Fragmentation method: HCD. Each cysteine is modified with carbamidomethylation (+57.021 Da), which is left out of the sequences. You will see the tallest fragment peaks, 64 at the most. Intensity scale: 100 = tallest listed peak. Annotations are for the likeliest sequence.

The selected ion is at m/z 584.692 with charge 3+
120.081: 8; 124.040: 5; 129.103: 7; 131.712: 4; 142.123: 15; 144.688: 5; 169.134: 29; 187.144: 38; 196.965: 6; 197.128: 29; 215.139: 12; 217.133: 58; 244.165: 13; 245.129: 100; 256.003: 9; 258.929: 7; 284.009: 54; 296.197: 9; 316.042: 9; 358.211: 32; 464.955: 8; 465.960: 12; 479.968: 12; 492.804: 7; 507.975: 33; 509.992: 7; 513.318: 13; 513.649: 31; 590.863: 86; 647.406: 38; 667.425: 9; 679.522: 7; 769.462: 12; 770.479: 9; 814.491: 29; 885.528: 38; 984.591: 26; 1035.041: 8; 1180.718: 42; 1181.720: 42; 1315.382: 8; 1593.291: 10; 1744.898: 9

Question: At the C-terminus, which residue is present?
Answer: Lysine (K)

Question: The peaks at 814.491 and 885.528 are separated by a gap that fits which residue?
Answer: The gap is 71.037, which matches alanine (A), residue mass 71.037.

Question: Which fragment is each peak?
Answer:
120.08  F immonium
129.10  y1-H2O
187.14  a2
197.13  b2-H2O
215.14  b2
217.13  internal PF-CO
244.17  y2
245.13  internal PF
296.20  internal PVV
358.21  internal PFL
492.80  y9²⁺
590.86  y11²⁺
647.41  y12²⁺
667.43  y6
769.46  y14²⁺
814.49  y7
885.53  y8
984.59  y9
1180.72  y11
1181.72  y11 isotope

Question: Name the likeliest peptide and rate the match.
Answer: ITPFLPVVAFGRPLPK (confident)

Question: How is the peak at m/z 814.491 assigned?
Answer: For m/z 814.491, the assignment is y7: the last 7 residues (FGRPLPK), charge 1+.

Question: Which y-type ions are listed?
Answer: y2, y6, y7, y8, y9, y11, y12 and y14.

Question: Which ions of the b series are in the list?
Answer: b2.